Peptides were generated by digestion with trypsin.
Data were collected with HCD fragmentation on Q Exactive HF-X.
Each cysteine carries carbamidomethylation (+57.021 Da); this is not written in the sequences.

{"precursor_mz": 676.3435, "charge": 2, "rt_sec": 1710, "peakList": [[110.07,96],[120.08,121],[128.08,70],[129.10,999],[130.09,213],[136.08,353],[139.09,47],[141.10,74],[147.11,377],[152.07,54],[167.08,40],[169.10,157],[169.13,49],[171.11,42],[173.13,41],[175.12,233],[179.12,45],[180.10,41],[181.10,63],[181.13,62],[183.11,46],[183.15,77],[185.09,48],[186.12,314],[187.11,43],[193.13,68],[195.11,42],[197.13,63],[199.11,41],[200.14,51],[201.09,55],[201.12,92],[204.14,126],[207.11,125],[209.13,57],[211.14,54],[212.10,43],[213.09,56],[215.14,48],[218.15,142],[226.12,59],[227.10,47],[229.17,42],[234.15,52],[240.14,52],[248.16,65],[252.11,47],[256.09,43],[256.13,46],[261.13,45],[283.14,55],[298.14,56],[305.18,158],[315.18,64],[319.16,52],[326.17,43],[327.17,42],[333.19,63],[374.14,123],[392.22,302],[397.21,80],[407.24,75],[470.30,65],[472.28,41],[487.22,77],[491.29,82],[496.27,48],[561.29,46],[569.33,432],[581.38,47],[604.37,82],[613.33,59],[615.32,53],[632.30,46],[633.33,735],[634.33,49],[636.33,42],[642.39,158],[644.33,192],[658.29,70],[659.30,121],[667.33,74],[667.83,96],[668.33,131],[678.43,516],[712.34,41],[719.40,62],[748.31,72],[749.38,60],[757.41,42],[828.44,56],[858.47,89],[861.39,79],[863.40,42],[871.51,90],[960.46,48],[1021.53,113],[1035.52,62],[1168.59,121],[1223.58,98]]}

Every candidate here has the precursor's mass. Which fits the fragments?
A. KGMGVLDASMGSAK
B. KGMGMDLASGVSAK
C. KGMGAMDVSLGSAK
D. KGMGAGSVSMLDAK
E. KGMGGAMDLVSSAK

E, that is, KGMGGAMDLVSSAK. The b and y ion matches total 6 for A, 6 for B, 6 for C, 5 for D and 13 for E.

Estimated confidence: high
Peaks accounted for:
* 129.10 = y1-H2O
* 130.09 = y1-NH3
* 147.11 = y1
* 169.10 = b2-NH3
* 186.12 = b2
* 200.14 = y2-H2O
* 201.12 = y2-NH3
* 218.15 = y2
* 305.18 = y3
* 392.22 = y4
* 491.29 = y5
* 604.37 = y6
* 667.33 = parent-H2O²⁺
* 667.83 = parent-NH3²⁺
* 668.33 = parent-NH3²⁺ M+1
* 719.40 = y7
* 748.31 = b8
* 861.39 = b9
* 960.46 = b10
* 1035.52 = y11
* 1223.58 = y13